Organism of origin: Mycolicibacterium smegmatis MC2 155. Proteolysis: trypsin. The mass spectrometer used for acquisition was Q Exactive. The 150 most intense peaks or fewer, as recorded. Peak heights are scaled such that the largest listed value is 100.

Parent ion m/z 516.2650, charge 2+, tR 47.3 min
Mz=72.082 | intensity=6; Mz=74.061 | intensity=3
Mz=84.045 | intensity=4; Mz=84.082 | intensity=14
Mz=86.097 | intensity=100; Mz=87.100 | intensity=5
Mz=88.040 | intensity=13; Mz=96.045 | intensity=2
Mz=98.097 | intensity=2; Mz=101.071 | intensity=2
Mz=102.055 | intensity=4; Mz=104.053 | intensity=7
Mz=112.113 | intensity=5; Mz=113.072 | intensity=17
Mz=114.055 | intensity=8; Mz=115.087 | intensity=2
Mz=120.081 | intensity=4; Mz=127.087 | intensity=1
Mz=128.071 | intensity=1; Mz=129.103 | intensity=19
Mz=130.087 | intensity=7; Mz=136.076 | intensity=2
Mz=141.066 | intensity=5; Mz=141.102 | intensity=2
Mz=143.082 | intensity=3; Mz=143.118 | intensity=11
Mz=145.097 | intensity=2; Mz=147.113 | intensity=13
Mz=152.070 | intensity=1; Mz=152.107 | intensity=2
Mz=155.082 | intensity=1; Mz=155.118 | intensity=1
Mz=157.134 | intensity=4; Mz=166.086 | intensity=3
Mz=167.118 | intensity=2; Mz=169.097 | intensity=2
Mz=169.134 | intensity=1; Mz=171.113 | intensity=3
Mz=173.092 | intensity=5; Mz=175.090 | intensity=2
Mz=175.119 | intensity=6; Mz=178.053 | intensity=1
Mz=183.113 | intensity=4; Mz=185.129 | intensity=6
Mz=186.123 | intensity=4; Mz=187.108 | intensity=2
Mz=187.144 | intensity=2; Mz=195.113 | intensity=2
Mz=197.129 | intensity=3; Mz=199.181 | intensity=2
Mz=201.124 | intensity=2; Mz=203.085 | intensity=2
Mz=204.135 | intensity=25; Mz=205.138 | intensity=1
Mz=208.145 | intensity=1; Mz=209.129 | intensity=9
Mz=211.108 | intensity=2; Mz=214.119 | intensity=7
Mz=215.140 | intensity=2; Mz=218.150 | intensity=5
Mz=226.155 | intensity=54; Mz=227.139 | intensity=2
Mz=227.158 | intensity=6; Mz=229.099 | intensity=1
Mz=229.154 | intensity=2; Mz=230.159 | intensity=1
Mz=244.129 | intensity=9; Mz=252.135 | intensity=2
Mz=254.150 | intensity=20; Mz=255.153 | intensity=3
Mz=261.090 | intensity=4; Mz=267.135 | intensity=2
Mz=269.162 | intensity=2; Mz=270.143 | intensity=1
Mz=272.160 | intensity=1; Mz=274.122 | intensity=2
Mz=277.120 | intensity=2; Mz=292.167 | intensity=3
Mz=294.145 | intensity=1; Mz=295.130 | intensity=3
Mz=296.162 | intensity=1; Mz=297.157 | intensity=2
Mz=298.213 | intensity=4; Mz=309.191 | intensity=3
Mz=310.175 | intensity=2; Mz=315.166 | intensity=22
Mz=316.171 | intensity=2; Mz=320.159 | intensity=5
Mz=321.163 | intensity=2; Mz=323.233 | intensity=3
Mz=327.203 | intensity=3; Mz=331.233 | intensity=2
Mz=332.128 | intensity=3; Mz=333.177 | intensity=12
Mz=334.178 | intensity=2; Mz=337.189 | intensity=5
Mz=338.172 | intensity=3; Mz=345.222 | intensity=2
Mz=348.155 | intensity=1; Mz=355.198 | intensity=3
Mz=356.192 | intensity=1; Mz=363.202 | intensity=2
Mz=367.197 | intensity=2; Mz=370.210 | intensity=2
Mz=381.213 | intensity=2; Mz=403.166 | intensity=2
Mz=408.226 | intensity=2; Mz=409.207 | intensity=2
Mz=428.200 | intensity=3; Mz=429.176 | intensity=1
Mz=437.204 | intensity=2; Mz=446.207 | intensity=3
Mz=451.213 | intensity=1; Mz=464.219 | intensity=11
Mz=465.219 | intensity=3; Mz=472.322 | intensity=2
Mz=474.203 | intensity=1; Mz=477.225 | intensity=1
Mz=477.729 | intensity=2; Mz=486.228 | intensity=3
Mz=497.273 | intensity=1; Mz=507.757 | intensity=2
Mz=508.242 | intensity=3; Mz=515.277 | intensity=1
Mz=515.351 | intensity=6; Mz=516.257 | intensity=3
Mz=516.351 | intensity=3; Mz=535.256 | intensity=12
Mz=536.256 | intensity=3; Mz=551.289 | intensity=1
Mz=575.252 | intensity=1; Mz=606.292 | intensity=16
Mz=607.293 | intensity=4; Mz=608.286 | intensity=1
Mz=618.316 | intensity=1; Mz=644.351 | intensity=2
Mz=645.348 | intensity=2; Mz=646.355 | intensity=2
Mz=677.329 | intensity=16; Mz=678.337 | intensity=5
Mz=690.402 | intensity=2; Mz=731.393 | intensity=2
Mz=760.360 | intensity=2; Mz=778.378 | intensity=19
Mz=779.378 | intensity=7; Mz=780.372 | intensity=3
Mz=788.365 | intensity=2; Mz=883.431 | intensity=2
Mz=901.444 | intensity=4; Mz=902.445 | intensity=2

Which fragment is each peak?
y(1)+ 147.113
y(2)+ 204.135
y(3)+ 333.177
y(4)+ 464.219
y(5)+ 535.256
y(6)+ 606.292
y(7)+ 677.329
y(8)+ 778.378
b(1)+ 141.066
b(2)+ 254.150
b(3)+ 355.198
b(5)+ 497.273
y(1)-H2O+ 129.103
y(1)-NH3+ 130.087
y(2)-H2O+ 186.123
y(2)-NH3+ 187.108
y(3)-H2O+ 315.166
y(4)-H2O+ 446.207
y(8)-H2O+ 760.360
b(3)-H2O+ 337.189
b(3)-NH3+ 338.172
b(4)-H2O+ 408.226
b(4)-NH3+ 409.207
b(6)-NH3+ 551.289
a(1)+ 113.072
a(2)+ 226.155
a(3)+ 327.203
int(AA-CO) 115.087
int(AA) 143.082
int(TA-CO) 145.097
int(TA-H2O) 155.082
int(TA) 173.092
int(AM-CO) 175.090
int(LT-CO) 187.144
int(LT-H2O) 197.129
int(AM) 203.085
int(AAA) 214.119
int(LT) 215.140
int(TAA) 244.129
int(ME) 261.090
int(AAM) 274.122
int(AME) 332.128
int(AAME) 403.166
immonium T 74.061
immonium E-H2O 84.045
immonium K-NH3 84.082
immonium L/I 86.097
immonium E 102.055
immonium M 104.053
immonium L/I isotope 87.100
y(2)+ isotope 205.138
a(2)+ isotope 227.158
b(2)+ isotope 255.153
y(3)-H2O+ isotope 316.171
y(3)+ isotope 334.178
y(4)+ isotope 465.219
y(5)+ isotope 536.256
y(6)+ isotope 607.293
y(7)+ isotope 678.337
y(8)+ isotope 779.378

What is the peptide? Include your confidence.
[Delta:H(2)C(2)]-NLTAAAMEGK
Confidence: good
Lower-ranked matches: none

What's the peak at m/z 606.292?
For m/z 606.292, the assignment is y(6)+: the last 6 residues (AAMEGK), charge 1+.

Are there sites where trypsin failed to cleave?
Missed sites: 0.